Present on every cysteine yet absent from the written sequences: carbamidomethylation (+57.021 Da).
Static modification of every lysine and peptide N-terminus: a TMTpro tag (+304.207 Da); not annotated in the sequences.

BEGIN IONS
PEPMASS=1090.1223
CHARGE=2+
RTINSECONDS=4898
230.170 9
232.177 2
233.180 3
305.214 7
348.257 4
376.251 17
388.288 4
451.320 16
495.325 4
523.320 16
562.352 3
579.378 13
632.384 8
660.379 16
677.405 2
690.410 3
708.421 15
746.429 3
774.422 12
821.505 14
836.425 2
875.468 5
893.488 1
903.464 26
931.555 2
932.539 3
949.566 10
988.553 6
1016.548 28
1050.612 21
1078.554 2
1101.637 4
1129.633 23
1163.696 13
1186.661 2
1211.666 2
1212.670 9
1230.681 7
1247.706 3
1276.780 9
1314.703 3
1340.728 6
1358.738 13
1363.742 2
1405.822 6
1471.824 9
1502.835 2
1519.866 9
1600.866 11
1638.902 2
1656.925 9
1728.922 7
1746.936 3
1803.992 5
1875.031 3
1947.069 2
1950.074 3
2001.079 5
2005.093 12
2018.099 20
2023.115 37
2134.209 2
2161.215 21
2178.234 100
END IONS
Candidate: AFHNELLTQLEQK (99%)
Calculated monoisotopic mass: 2178.2294 Da; Mass error: +0.3 ppm; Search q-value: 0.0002; Source protein: BAR/IMD domain-containing adapter protein 2 (Baiap2, Q6GMN2); Protein's organism: Rattus norvegicus; Stretches of unproven order: none
Peaks accounted for: 305.214: whole tag; 348.257: a1; 376.251: b1; 451.320: y1; 495.325: a2; 523.320: b2; 562.352: y2-NH3; 579.378: y2; 632.384: a3; 660.379: b3; 690.410: y3-H2O; 708.421: y3; 746.429: a4; 774.422: b4; 821.505: y4; 875.468: a5; 893.488: y12-H2O^2; 903.464: b5; 931.555: y5-H2O; 932.539: y5-NH3; 949.566: y5; 988.553: a6; 1016.548: b6; 1050.612: y6; 1101.637: a7; 1129.633: b7; 1163.696: y7; 1212.670: b8-H2O; 1230.681: b8; 1276.780: y8; 1340.728: b9-H2O; 1358.738: b9; 1405.822: y9; 1471.824: b10; 1502.835: y10-NH3; 1519.866: y10; 1600.866: b11; 1638.902: y11-H2O; 1656.925: y11; 1728.922: b12; 1803.992: y12

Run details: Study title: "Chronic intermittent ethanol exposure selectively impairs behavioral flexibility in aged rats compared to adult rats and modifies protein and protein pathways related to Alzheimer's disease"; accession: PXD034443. The material is from Rattus norvegicus. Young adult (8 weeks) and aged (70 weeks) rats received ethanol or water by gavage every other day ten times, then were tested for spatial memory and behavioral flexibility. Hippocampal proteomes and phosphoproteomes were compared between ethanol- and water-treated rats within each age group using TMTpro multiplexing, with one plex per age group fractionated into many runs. Recorded for this sample: material: hippocampus; time: young adult (8 weeks old at start); tmt mix: ethanol gavage and water gavage rats; fraction: 7. Proteins were digested with trypsin. The data come from Q Exactive HF.